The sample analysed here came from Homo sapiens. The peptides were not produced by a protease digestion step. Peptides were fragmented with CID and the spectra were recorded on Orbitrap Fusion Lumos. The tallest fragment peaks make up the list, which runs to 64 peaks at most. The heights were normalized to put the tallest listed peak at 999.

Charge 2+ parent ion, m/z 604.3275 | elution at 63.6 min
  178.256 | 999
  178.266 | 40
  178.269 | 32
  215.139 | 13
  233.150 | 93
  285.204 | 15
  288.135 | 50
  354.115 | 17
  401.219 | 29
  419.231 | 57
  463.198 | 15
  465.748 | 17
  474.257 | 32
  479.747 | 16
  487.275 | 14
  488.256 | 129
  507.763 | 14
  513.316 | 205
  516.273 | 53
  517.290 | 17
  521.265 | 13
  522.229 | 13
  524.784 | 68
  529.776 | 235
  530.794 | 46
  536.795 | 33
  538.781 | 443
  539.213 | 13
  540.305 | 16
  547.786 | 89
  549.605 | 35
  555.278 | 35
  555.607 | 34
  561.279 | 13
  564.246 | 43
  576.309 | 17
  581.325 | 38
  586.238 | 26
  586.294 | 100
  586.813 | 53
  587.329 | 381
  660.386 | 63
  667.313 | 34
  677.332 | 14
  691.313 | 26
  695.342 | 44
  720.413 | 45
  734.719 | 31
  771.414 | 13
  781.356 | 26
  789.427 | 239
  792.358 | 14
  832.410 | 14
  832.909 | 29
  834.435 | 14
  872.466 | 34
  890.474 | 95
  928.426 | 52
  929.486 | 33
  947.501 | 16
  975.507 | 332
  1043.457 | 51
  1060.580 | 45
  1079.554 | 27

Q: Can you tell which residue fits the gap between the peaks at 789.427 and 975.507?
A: Observed 186.080, residue mass 186.079, matched to tryptophan (W).

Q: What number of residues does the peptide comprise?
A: 9 residues.

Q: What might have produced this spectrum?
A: KRLDFEWTL
P(correct): 99%
Alternatives: n/a

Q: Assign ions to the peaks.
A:
y2: 233.150
y3: 419.231
y5: 695.342
y8: 1079.554
b2: 285.204
b4: 513.316
b5: 660.386
b6: 789.427
b7: 975.507
b7++: 488.256
b8++: 538.781
y2-H2O: 215.139
y3-H2O: 401.219
y5-H2O: 677.332
y6-H2O: 792.358
b6-H2O: 771.414
b7-NH3++: 479.747
b8-H2O++: 529.776
WT internal: 288.135
FEW internal: 463.198
FEWT internal: 564.246